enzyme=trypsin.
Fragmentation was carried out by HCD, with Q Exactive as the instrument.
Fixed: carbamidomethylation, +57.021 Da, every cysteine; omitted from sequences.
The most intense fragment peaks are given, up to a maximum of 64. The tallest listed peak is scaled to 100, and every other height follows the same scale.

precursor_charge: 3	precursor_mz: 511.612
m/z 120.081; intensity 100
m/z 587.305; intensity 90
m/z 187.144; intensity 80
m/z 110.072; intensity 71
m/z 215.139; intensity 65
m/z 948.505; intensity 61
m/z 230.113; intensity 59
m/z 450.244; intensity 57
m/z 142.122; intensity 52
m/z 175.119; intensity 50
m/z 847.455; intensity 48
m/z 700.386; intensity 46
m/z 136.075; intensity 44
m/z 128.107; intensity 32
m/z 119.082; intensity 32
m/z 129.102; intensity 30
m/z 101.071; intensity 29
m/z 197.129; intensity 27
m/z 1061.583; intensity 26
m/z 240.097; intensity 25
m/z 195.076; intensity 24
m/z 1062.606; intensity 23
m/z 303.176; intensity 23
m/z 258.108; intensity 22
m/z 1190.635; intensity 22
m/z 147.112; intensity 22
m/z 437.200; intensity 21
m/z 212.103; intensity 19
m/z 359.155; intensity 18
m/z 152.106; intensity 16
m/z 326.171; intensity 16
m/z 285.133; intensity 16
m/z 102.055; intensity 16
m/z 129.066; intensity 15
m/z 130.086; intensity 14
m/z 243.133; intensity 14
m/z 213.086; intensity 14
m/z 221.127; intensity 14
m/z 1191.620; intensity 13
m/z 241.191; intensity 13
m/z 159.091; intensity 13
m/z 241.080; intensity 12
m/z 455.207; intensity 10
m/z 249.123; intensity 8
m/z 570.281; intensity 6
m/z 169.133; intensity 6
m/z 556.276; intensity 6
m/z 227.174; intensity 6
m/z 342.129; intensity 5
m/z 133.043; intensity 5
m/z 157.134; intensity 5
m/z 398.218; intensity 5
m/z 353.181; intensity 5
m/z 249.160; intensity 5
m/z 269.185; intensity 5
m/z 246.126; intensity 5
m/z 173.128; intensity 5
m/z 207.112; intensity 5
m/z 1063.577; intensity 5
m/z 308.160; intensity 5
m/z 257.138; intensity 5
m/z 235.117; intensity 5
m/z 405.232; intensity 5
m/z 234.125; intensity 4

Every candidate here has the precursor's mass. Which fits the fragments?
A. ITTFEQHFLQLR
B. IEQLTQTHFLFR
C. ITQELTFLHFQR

The answer is C, ITQELTFLHFQR.

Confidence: firm
Assigned peaks: 101.071 is imm Q, 102.055 is imm E, 110.072 is imm H, 120.081 is imm F, 175.119 is y1, 187.144 is a2, 197.129 is b2-H2O, 212.103 is int. TQ-H2O, 215.139 is b2, 221.127 is int. TF-CO, 230.113 is int. TQ, 240.097 is int. QE-H2O, 243.133 is int. EL, 249.123 is int. TF, 257.138 is int. HF-CO, 258.108 is int. QE, 285.133 is int. HF, 303.176 is y2, 326.171 is b3-NH3, 359.155 is int. TQE, 398.218 is int. FLH, 450.244 is y3, 570.281 is y4-NH3, 587.305 is y4, 700.386 is y5, 847.455 is y6, 948.505 is y7, 1061.583 is y8, 1190.635 is y9